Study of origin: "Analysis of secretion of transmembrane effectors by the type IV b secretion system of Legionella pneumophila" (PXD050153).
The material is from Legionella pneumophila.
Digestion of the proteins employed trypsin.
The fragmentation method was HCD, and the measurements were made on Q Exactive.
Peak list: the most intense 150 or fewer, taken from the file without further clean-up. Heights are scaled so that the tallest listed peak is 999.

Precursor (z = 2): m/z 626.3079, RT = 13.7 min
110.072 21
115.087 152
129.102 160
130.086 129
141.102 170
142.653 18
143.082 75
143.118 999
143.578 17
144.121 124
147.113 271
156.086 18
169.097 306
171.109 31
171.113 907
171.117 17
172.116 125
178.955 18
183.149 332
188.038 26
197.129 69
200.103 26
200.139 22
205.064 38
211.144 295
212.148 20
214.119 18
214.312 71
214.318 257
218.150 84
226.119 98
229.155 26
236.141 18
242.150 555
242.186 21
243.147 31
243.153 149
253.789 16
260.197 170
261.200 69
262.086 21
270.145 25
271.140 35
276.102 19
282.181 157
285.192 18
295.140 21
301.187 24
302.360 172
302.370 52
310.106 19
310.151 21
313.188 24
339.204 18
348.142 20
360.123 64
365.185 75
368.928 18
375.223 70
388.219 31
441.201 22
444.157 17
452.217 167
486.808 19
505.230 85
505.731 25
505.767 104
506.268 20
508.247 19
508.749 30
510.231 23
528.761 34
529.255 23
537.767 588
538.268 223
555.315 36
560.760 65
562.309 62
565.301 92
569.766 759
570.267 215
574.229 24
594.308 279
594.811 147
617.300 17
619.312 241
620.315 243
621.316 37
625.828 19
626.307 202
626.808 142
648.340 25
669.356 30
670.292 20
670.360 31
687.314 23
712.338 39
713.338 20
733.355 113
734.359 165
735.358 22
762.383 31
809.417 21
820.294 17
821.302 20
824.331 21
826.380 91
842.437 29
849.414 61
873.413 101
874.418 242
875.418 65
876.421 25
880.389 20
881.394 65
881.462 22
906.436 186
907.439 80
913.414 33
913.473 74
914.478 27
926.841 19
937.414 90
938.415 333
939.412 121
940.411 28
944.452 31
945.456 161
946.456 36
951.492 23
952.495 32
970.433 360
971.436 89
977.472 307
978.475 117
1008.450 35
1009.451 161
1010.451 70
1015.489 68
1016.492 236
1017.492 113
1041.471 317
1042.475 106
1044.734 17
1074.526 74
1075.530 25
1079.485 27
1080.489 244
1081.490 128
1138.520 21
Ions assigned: 147.113: y1 | 218.150: y2 | 365.185: y3 | 452.217: y4 | 565.301: y5 | 712.338: y6 | 826.380: y7 | 913.414: y8 | 970.433: y9 | 1041.471: y10 | 1138.520: y11 | 569.766: y11^2+ | 211.144: b2 | 282.181: b3 | 339.204: b4 | 687.314: b7 | 129.102: y1-18 | 130.086: y1-17 | 200.139: y2-18 | 301.187: y3-64 | 388.219: y4-64 | 648.340: y6-64 | 762.383: y7-64 | 849.414: y8-64 | 906.436: y9-64 | 977.472: y10-64 | 1074.526: y11-64 | 537.767: y11-64^2+ | 560.760: y11-18^2+ | 670.292: b7-17 | 183.149: a2 | 594.308: precursor-64^2+ | 617.300: precursor-18^2+ | 626.307: precursor^2+ | 226.119: internal PAG | 574.229: internal PAGSNM[+15.9949] | 212.148: b2 isotope | 538.268: y11-64^2+ isotope | 570.267: y11^2+ isotope | 594.811: precursor-64^2+ isotope | 626.808: precursor^2+ isotope | 713.338: y6 isotope | 907.439: y9-64 isotope | 971.436: y9 isotope | 978.475: y10-64 isotope | 1042.475: y10 isotope | 1075.530: y11-64 isotope
Best match: LPAGSNM[+15.9949]ISM[+15.9949]AK
Match confidence: 0.99
PTMs: oxidation on M7 and oxidation on M10; Elemental formula: C51H90N14O18S2; Precursor mass error: +1.1 ppm; Intensity explained: 42%; Backbone bonds with an ion: 11 of 11; Observed mass: 1250.601 Da; Residues whose order the peaks leave open: none